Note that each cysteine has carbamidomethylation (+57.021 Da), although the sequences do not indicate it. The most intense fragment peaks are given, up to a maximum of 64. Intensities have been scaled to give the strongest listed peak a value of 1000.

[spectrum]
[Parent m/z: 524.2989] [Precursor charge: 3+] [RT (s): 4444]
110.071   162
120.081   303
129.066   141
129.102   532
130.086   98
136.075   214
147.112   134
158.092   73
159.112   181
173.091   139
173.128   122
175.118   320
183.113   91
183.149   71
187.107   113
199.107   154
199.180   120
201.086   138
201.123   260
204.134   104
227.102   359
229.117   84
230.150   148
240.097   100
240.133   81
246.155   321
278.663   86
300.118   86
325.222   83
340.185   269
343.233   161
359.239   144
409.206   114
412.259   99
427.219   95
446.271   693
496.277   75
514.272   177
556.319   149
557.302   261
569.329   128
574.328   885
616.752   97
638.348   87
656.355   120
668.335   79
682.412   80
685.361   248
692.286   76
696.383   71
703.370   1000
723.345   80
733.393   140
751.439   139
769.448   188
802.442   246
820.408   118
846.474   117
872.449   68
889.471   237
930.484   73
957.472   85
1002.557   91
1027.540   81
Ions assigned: y1 +R 175.12, y2 +A 246.16, y3 +I 359.24, y4 +S 446.27, y5 +Q 574.33, y6 +E 703.37, y7 +V 802.44, y8 +S 889.47, y9 +L 1002.56, b2 +TK 230.15, b3 +L 343.23, b5 +PE 569.33, b6 +L 682.41, b7 +S 769.45, y1-NH3 158.09, y5-H2O 556.32, y5-NH3 557.30, y5-H2O^2 278.66, y6-H2O 685.36, y8-NH3 872.45, b3-H2O 325.22, b7-H2O 751.44, int. SV-CO 159.11, int. LS-CO 173.13, int. LS-H2O 183.11, int. SV 187.11, int. PE-CO 199.11, int. LS 201.12, int. PE 227.10, int. VE 229.12, int. LPE 340.19, int. PELS 427.22
Call: TKLPELSVEQSIAR
Confidence: 0.99
Modified residues: none
Precursor error: +1.4 ppm
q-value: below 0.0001
Taxon: Mytilus edulis
Order not fixed by the main ion series: T1-K2, P4-E5

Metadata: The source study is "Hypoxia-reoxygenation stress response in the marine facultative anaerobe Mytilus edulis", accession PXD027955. Biological source: Mytilus edulis. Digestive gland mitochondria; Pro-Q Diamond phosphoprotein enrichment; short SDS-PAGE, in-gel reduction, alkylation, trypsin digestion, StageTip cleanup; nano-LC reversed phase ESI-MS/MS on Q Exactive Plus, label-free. Protein digestion was performed with trypsin.